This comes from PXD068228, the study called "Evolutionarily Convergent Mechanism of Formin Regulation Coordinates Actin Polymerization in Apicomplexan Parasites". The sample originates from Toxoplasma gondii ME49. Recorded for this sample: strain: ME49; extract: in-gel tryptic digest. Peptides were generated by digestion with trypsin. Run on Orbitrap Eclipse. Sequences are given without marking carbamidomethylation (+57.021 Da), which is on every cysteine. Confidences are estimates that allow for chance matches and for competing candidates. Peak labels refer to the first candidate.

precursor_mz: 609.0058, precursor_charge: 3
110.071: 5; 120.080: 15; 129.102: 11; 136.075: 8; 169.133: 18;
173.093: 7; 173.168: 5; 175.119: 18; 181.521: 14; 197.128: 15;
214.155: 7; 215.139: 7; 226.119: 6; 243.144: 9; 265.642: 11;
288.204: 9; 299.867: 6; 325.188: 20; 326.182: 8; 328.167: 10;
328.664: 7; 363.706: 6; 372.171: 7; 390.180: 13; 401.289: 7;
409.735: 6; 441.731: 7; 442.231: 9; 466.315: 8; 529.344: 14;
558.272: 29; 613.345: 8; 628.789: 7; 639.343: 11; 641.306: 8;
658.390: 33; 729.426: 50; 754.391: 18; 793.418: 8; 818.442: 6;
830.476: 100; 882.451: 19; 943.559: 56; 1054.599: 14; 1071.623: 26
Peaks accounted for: 169.133: int(PV-CO); 173.093: int(TA); 175.119: y1; 197.128: int(PV); 215.139: int(IT); 226.119: b2-NH3; 243.144: b2; 288.204: y2; 325.188: int(PVQ); 326.182: b3-CH4SO; 328.167: b6^2+; 372.171: b3-H2O; 390.180: b3; 401.289: y3; 441.731: b8^2+; 442.231: int(AEQL); 529.344: y4; 558.272: b5; 658.390: y5; 729.426: y6; 754.391: b7; 830.476: y7; 882.451: b8; 943.559: y8; 1054.599: y9-NH3; 1071.623: y9
Putative peptide: NKM[Oxidation]PAPVQITAEQLLR
Match probability: 99%
Elemental formula: C79H137N23O24S; Calculated mass: 1823.9928 Da; Mass error: +1.5 ppm; Explained intensity: 77%; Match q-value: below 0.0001; Taxon: Toxoplasma gondii; Measured neutral mass: 1823.996 Da; Residues the ladder does not order: N1-K2, P4-A5